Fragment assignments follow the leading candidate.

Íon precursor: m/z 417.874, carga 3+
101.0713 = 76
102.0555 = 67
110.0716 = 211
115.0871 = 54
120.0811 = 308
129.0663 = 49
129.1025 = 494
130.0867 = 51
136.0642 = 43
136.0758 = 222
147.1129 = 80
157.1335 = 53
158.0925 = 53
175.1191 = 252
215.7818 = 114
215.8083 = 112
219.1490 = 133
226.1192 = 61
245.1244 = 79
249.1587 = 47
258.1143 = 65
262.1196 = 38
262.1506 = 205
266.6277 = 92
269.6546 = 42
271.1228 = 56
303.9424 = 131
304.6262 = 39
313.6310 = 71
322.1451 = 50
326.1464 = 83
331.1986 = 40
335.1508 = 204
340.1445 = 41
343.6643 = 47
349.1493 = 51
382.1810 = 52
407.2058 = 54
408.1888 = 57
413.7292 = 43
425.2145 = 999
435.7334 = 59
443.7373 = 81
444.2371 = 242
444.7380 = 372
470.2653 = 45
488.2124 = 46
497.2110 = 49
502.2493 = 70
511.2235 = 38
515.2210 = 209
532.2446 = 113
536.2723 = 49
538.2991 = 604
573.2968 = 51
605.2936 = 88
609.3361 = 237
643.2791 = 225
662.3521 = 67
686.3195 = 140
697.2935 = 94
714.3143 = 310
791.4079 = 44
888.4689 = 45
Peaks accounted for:
y3 425.21
y4 538.30
b7 714.31
y1 175.12
y5 609.34
b6 643.28
imm. Y 136.08
b5 515.22
y2 262.15
a7 686.32
b7-NH3 697.29
y2-NH3 245.12
imm. Q 101.07
b6-NH3++ 313.63
imm. E 102.06
b5++ 258.11
y3-NH3 408.19
y3-H2O 407.21
y1-NH3 158.09
b4-H2O 382.18
b7-NH3++ 349.15
b6++ 322.15
b5-H2O 497.21
y4++ 269.65
Proposed sequence: GGREDQALYSR - 99%
Mods: none | Matched intensity: 51% | Bonds covered: 6 of 10 | Source protein: 5-hydroxymethyl-dUMP N-hydrolase (Dnph1, Q80VJ3) | Residues: 20-30 | Taxon: Mus musculus | Measured neutral mass: 1250.600 Da

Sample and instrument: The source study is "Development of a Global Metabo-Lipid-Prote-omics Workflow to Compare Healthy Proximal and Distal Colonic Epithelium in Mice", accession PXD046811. The sample was sourced from Mus musculus. The sample: genotype: wild type; health: healthy. Protease used: trypsin. Run on Q Exactive HF-X, fragmented with HCD.